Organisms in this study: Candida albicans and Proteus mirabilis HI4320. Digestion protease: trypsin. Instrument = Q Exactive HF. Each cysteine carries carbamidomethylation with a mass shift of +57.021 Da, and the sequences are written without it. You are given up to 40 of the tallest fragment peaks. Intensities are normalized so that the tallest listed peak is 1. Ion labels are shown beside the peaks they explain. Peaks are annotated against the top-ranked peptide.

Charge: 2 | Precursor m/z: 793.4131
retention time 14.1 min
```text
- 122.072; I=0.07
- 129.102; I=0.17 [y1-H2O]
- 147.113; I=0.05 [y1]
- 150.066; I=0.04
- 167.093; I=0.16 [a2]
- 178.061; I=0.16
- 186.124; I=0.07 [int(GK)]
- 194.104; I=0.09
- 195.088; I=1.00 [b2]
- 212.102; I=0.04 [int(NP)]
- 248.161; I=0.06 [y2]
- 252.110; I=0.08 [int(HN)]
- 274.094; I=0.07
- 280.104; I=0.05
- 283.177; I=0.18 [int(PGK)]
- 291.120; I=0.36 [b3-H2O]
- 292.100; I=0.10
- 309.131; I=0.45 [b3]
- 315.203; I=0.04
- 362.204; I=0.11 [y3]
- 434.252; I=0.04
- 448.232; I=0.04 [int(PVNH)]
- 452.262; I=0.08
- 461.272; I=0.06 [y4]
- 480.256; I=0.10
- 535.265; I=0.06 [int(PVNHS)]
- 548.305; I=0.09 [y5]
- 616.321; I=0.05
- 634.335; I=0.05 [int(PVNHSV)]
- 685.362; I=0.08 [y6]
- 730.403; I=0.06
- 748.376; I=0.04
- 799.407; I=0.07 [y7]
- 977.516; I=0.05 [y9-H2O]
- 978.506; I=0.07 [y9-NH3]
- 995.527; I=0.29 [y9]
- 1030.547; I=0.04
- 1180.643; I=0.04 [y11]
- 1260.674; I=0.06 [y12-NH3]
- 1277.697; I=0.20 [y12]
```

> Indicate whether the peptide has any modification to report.
Nope.

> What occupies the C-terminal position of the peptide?
Lysine, i.e. K.

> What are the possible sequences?
- GHNPGKPVNHSVNTK [high]

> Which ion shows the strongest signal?
m/z 195.088 is identified as b2, representing the first 2 residues (GH), charge 1+.

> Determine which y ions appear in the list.
y1, y2, y3, y4, y5, y6, y7, y9, y11 and y12.

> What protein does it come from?
Insulinase (Peptidase family M16) (PMI2840, B4EZ80, Proteus mirabilis), residues 189 to 203.